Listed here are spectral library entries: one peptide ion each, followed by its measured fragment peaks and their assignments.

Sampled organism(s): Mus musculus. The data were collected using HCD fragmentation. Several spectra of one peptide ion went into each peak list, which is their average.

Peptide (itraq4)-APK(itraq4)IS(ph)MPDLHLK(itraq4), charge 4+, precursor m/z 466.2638
(110.072 81%) [immonium H]
(145.109 24%) [tag ion]
(166.061 8%)
(178.134 3%)
(188.151 19%) [a1]
(213.087 10%) [int(PD)]
(216.146 16%) [b1]
(223.155 11%) [int(LH-CO)]
(228.183 3%)
(234.124 8%)
(246.193 3%)
(251.150 28%) [int(LH)]
(271.183 62%) [y3(2+)]
(279.204 3%)
(291.215 51%) [y1]
(293.201 7%) [b3(2+)]
(301.199 9%)
(304.207 4%)
(310.206 4%)
(327.725 29%) [y4(2+)]
(335.747 4%)
(349.744 6%) [b4(2+)]
(364.234 3%) [int(LHL)]
(384.255 14%) [b5-H3PO4(2+)]
(403.299 3%)
(404.299 100%) [y2]
(405.776 2%)
(406.312 2%)
(411.775 4%)
(414.284 3%)
(433.765 4%) [y6(2+)]
(435.777 10%)
(437.266 4%)
(437.518 2%)
(441.296 2%)
(441.770 17%) [precursor-H3PO4(4+)]
(442.020 12%) [precursor-H3PO4(4+) M+1]
(444.929 2%)
(446.274 3%)
(446.522 3%)
(448.246 3%)
(449.774 19%) [b6-H3PO4(2+)]
(458.781 2%)
(516.979 6%)
(540.657 5%)
(541.362 14%) [y3]
(552.362 2%)
(554.815 4%)
(555.315 6%)
(555.815 86%) [b8-H3PO4(2+)]
(564.819 9%)
(598.360 4%)
(604.800 2%) [b8(2+)]
(612.359 9%) [b9-H3PO4(2+)]
(654.443 3%) [y4]
(683.404 4%)
(698.482 2%) [b4]
(715.507 6%)
(754.445 3%)
(866.518 3%) [y6]
(895.484 18%)
(898.544 2%) [b6-H3PO4]
(966.521 9%)
(1008.570 2%)
Probability: 99%

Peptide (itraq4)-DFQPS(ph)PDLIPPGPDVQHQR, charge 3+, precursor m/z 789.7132
(175.067 1%)
(175.119 4%) [y1]
(195.114 2%) [int(PP)]
(213.086 2%) [int(PD)]
(252.133 2%) [int(PPG)]
(312.108 1%)
(379.159 2%)
(407.202 3%) [b2]
(423.183 3%)
(424.230 1%)
(432.754 1%)
(440.227 6%)
(457.211 9%)
(464.214 3%) [int(PPGPD)]
(468.734 6%) [y8(2+)]
(477.135 3%) [int(PS(ph)PD)]
(492.245 5%)
(499.762 3%)
(507.266 4%) [a3]
(513.750 2%)
(517.260 24%) [y9(2+)]
(522.751 1%)
(533.255 3%)
(535.262 33%) [b3]
(556.789 1%) [y10-H2O(2+)]
(557.279 3%) [y10-NH3(2+)]
(562.227 2%)
(565.787 100%) [y10(2+)]
(568.292 2%) [y4]
(577.333 2%)
(580.789 1%)
(590.221 3%) [int(PS(ph)PDL)]
(605.326 8%)
(667.360 8%) [y5]
(701.337 12%) [b5-H3PO4]
(702.349 1%) [b5-H3PO4 M+1]
(708.360 1%)
(740.841 3%)
(740.927 5%)
(741.396 4%)
(756.434 1%)
(777.391 1%)
(828.394 2%)
(879.437 5%) [y7]
(913.414 8%) [b7-H3PO4]
(936.463 10%) [y8]
(952.073 1%)
(974.482 2%)
(1010.381 1%)
(1011.386 11%) [b7]
(1026.497 10%) [b8-H3PO4]
(1027.515 4%) [b8-H3PO4 M+1]
(1033.514 21%) [y9]
(1111.598 2%)
(1112.544 2%) [y10-H2O]
(1113.538 4%) [y10-NH3]
(1114.570 2%)
(1124.476 9%) [b8]
(1130.566 39%) [y10]
(1139.579 5%) [b9-H3PO4]
(1237.571 2%) [b9]
(1267.551 2%)
(1317.562 1%)
(1546.120 1%)
Probability: 99%

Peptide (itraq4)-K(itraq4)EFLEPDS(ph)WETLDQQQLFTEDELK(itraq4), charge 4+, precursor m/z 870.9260
(101.071 28%) [immonium Q]
(120.081 45%) [immonium F]
(129.066 13%)
(130.065 11%)
(145.109 10%) [tag ion]
(146.092 8%)
(159.092 8%) [immonium W]
(187.144 8%) [int(TL-CO)]
(197.128 9%) [int(TL-H2O)]
(213.087 8%) [int(PD)]
(215.139 7%) [int(TL)]
(228.182 7%)
(233.165 7%)
(239.114 16%)
(240.098 28%)
(244.093 22%) [int(DQ)]
(249.123 6%) [int(FT)]
(257.124 24%) [int(QQ)]
(291.216 85%) [y1]
(330.166 7%) [int(TLD)]
(355.125 13%)
(368.157 9%)
(372.150 9%) [int(DQQ)]
(403.754 9%) [b4(2+)]
(404.300 54%) [y2]
(468.188 8%)
(468.276 40%) [b5(2+)]
(483.183 7%)
(515.332 22%) [y3-H2O]
(533.343 34%) [y3]
(539.273 7%)
(546.353 10%) [b2]
(574.315 11%) [b7(2+)]
(597.229 8%)
(608.828 20%) [b8-H3PO4(2+)]
(648.370 46%) [y4]
(680.265 9%)
(687.868 13%)
(693.421 15%) [b3]
(701.867 14%) [b9-H3PO4(2+)]
(759.401 12%) [y5-H2O]
(766.388 25%) [b10-H3PO4(2+)]
(777.411 33%) [y5]
(806.505 28%) [b4]
(807.907 30%)
(815.374 16%) [b10(2+)]
(816.910 16%) [b11-H3PO4(2+)]
(856.894 31%) [b11-H2O(2+)]
(865.901 8%) [b11(2+)]
(878.459 65%) [y6]
(907.548 8%) [a5]
(913.430 7%) [b12-H2O(2+)]
(914.558 13%)
(922.458 7%)
(926.390 8%)
(930.968 19%) [b13-H3PO4(2+)]
(934.549 7%)
(935.546 100%) [b5]
(979.953 13%) [b13(2+)]
(1007.519 11%) [y7-H2O]
(1025.529 64%) [y7]
(1138.613 25%) [y8]
(1147.628 10%) [b7]
(1216.649 7%) [b8-H3PO4]
Probability: 99%

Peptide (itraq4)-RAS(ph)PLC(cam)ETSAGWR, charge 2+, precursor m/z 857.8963
(110.071 5%)
(112.087 8%) [immonium R-NH3]
(130.064 5%)
(132.080 6%)
(158.092 13%) [y1-NH3]
(159.091 40%) [immonium W]
(175.118 52%) [y1]
(198.105 39%)
(200.111 15%)
(216.113 7%) [int(GW-CO)]
(244.108 12%) [int(GW)]
(259.188 7%)
(284.182 15%)
(290.075 6%) [int(C(cam)E)]
(291.214 15%)
(301.210 11%) [b1]
(344.170 9%) [y2-NH3]
(344.250 15%) [a2]
(372.247 5%) [b2]
(401.194 8%) [y3-NH3]
(420.256 6%)
(424.242 16%)
(441.267 93%) [b3-H3PO4]
(459.282 7%)
(470.745 6%) [b7-H3PO4(2+)]
(489.258 6%) [y4]
(519.331 6%)
(576.277 6%)
(677.334 22%) [y6]
(778.404 7%)
(778.893 6%)
(779.382 6%)
(786.885 6%)
(787.399 16%)
(799.890 8%)
(800.388 34%)
(806.372 8%) [y7]
(808.898 87%) [precursor-H3PO4(2+)]
(809.401 100%) [precursor-H3PO4(2+) M+1]
(817.906 89%)
(912.484 6%)
(966.405 15%) [y8]
(967.395 6%) [y8 M+1]
(1079.480 5%) [y9]
(1098.604 9%)
(1128.558 5%) [b9-H3PO4]
(1159.499 6%) [y10-NH3]
(1176.543 71%) [y10]
(1228.611 5%)
(1245.567 16%) [y11-H3PO4]
(1256.613 10%) [b11-H3PO4]
(1274.622 9%)
(1275.589 6%)
(1298.562 6%)
(1316.588 22%) [y12-H3PO4]
(1334.607 11%)
(1414.707 10%)
(1441.646 5%)
(1442.667 6%)
(1455.667 9%)
(1456.665 10%)
(1460.712 7%)
(1473.679 5%)
(1478.722 5%)
Probability: 99%